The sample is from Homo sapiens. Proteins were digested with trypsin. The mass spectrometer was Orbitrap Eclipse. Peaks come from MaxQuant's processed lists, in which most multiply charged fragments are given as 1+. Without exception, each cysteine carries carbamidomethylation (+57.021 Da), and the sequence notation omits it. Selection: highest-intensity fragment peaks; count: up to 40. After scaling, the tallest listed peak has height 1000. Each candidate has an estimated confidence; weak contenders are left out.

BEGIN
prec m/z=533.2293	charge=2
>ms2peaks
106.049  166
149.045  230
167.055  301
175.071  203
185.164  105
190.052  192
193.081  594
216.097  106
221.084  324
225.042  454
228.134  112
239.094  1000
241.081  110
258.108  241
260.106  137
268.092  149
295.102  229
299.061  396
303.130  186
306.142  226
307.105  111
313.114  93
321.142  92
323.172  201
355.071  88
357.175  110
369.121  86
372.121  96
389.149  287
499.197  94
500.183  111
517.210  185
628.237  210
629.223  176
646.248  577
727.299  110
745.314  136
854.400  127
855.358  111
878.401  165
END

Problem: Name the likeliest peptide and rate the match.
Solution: QEMQEVQSS (prob. 99%)

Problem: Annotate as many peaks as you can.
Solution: 106.05 = y(1) | 193.08 = y(2) | 321.14 = y(3) | 258.11 = b(2) | 389.15 = b(3) | 517.21 = b(4) | 646.25 = b(5) | 745.31 = b(6) | 175.07 = y(2)-H2O | 303.13 = y(3)-H2O | 241.08 = b(2)-NH3 | 372.12 = b(3)-NH3 | 499.20 = b(4)-H2O | 500.18 = b(4)-NH3 | 628.24 = b(5)-H2O | 629.22 = b(5)-NH3 | 727.30 = b(6)-H2O | 855.36 = b(7)-H2O | 216.10 = QS internal | 228.13 = VQ internal | 260.11 = MQ internal | 357.18 = QEV internal

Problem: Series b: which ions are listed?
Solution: b2, b3, b4, b5 and b6.